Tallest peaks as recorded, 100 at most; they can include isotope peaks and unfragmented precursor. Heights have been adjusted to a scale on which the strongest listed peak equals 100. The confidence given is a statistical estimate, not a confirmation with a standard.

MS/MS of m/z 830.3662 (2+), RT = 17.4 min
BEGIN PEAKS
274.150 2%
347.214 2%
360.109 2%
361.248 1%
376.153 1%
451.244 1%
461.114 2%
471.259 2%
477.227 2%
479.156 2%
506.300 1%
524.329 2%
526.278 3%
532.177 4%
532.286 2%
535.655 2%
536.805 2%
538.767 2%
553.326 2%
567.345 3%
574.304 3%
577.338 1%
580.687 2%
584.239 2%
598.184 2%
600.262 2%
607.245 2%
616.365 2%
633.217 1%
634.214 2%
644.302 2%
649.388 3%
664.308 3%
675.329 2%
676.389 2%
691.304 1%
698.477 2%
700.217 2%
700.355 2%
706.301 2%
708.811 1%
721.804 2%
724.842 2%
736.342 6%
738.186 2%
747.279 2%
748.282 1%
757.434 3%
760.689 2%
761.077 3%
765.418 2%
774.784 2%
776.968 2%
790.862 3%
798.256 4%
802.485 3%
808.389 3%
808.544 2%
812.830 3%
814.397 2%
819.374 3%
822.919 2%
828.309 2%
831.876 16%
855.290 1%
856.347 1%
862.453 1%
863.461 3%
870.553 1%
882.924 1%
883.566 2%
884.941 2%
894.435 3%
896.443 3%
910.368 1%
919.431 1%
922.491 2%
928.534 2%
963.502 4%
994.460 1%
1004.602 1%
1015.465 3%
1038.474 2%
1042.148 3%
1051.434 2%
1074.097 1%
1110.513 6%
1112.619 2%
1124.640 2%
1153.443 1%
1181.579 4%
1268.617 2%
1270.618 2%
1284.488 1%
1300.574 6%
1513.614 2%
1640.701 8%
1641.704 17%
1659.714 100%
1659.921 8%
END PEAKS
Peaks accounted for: [(361.25, "y3"), (532.18, "b5-H2O"), (633.22, "b6-CH4SO"), (676.39, "y6"), (798.26, "b7"), (855.29, "b8"), (862.45, "y8"), (963.50, "y9"), (1181.58, "y11"), (1268.62, "y12"), (1513.61, "b14"), (1659.71, "precursor")]
Call: M[+15.9949]DESAM[+15.9949]TGESDLLTK (prob. 90%)
PTMs: oxidation on M1 and oxidation on M6
Formula: C65H110N16O30S2
Explained intensity: 35%
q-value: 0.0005
Observed mass: 1658.718 Da

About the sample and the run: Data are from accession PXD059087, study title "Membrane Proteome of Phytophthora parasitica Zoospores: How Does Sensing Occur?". The origin of the sample is Phytophthora nicotianae. Recorded for this sample: material: zoospore flagella membrane fraction; time: zoospore stage; medium: V8 liquid medium, then 2% water agar for 7 days, zoospores released in water; extract: membrane-enriched (Mem-PER), SDS-PAGE gel band in-gel tryptic digest. The proteins had been digested by trypsin. The spectra were recorded on timsTOF Pro.